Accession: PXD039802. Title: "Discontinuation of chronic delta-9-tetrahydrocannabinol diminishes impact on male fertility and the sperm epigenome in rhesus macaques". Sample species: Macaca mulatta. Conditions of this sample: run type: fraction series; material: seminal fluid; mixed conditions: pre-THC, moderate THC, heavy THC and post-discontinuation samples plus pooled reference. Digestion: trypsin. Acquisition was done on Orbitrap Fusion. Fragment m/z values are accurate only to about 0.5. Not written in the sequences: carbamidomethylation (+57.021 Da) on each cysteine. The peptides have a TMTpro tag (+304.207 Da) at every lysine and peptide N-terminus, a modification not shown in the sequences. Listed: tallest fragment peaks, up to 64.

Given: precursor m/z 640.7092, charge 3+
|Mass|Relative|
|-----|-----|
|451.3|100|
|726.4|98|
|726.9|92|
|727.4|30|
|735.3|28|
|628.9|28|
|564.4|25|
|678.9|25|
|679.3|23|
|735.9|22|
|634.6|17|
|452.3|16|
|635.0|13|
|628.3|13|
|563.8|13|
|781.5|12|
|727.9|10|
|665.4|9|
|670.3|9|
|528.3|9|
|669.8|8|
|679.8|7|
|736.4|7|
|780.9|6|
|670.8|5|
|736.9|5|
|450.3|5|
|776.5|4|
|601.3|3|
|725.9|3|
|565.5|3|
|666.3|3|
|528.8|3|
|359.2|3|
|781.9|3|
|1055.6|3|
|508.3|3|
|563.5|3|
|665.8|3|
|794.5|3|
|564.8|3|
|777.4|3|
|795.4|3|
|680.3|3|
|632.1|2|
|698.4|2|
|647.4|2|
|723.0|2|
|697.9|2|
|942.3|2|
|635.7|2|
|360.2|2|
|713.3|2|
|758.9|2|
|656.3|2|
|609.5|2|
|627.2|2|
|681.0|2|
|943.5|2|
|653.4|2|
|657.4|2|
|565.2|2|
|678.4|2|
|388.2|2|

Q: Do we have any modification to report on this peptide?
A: No modifications to list.

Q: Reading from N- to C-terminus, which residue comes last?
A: Lysine (K)

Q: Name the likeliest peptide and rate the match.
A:
1. QQSFFLAETLK (99%)

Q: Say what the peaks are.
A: 451.3 y1, 726.4 b10-18^2, 735.3 b10^2 or y10-18^2, 564.4 y2, 678.9 b9^2, 452.3 y1 isotope, 635.0 p-18^3, 665.4 y3, 528.3 b6^2, 669.8 b9-18^2, 776.5 y4-18, 1055.6 b6, 563.5 y7^2, 794.5 y4, 647.4 y3-18

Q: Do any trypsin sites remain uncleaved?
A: None were missed.